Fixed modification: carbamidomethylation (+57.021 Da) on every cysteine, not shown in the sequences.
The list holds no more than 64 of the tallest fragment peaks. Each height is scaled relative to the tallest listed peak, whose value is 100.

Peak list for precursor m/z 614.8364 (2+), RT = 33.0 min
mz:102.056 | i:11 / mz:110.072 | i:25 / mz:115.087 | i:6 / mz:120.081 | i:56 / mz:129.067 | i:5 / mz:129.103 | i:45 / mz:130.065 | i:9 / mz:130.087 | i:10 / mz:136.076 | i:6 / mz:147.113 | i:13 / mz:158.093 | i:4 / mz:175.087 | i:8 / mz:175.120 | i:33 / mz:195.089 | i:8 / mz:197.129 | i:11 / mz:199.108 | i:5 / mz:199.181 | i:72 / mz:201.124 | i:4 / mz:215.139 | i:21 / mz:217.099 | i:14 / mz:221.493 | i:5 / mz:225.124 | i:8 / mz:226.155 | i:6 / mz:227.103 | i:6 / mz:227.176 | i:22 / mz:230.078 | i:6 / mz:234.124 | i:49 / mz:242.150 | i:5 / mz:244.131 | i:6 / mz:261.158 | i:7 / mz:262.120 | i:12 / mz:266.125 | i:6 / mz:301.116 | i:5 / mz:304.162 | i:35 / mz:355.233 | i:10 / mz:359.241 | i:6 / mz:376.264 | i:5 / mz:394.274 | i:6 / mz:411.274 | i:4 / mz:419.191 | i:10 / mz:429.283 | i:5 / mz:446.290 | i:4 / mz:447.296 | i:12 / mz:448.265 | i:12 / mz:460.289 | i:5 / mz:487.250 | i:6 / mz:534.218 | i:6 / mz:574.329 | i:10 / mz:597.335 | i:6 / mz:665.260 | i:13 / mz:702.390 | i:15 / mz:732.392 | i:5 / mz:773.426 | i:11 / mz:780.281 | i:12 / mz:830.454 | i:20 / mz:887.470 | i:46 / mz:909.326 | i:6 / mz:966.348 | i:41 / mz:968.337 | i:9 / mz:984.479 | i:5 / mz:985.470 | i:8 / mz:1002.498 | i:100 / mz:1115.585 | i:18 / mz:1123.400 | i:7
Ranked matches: {"ILDGGAQNTALR": "99%"}
Monoisotopic mass: 1227.6571 Da
Precursor mass error: +0.9 ppm
Bonds covered: 10 of 11
Taxon: Homo sapiens
Stretches of unproven order: A10-L11
Labelled peaks: y1+ at 175.12; y3+ at 359.24; y4+ at 460.29; y5+ at 574.33; y6+ at 702.39; y7+ at 773.43; y8+ at 830.45; y9+ at 887.47; y10+ at 1002.50; y11+ at 1115.59; b2+ at 227.18; y1-NH3+ at 158.09; y10-H2O+ at 984.48; y10-NH3+ at 985.47; a2+ at 199.18; internal-DGG at 230.08; internal-DGGA at 301.12

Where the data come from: Sample organism: Homo sapiens. The sample: material: liver tissue; method: LC-MS/MS, Q Exactive HF. Fragmentation | HCD.